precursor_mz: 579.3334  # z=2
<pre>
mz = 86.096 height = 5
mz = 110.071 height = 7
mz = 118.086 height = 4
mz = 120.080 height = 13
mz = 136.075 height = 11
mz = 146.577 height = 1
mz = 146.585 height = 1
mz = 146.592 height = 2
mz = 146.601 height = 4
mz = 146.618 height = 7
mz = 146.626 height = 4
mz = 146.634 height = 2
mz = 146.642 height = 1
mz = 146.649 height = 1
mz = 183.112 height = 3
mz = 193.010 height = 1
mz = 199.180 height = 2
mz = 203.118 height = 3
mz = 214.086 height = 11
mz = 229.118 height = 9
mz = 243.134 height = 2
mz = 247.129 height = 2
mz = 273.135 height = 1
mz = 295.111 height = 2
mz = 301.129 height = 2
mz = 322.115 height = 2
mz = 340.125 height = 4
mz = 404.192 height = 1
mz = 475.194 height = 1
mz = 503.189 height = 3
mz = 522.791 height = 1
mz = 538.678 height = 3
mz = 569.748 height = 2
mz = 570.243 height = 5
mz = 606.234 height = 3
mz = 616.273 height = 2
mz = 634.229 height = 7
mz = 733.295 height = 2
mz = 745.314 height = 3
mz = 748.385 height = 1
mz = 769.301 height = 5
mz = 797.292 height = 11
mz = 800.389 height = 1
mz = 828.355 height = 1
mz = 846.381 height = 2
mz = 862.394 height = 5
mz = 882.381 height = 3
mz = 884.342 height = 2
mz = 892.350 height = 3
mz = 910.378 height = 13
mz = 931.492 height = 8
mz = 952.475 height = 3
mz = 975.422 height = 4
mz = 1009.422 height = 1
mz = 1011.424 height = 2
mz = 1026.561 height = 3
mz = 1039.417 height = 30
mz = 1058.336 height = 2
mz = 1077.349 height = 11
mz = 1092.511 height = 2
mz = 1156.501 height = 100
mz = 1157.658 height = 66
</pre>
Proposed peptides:
1) LLHEKLYEL [0.70]
Peak identities:
prec	1157.658
Y immonium	136.075
y(7)	931.492
H immonium	110.071
L/I immonium	86.096
b(8)	1026.561
y(2)-H2O	243.134
a(2)	199.180
y(8)^2+	522.791
Probably co-isolated: FM[Oxidation]SDHYLEV [z=2] - y(1) 118.086, y(2) 247.129, b(2) 295.111, b(5) 634.229, b(6) 797.292, y(7) 862.394, b(7) 910.378, b(8) 1039.417

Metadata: The sample was sourced from Homo sapiens. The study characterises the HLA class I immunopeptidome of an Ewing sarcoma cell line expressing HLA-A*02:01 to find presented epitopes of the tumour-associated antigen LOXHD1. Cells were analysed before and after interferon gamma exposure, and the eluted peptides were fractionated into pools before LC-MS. Sample conditions: run type: fraction series; strain: SK-N-MC expressing HLA-A*02:01; material: cells; health: Ewing sarcoma; treatment: untreated; extract: HLA class I peptides (bb7.2 immunoprecipitation); fraction: 4. The spectra come from peptides that were not subjected to protease digestion. The mass spectrometer was Orbitrap Fusion.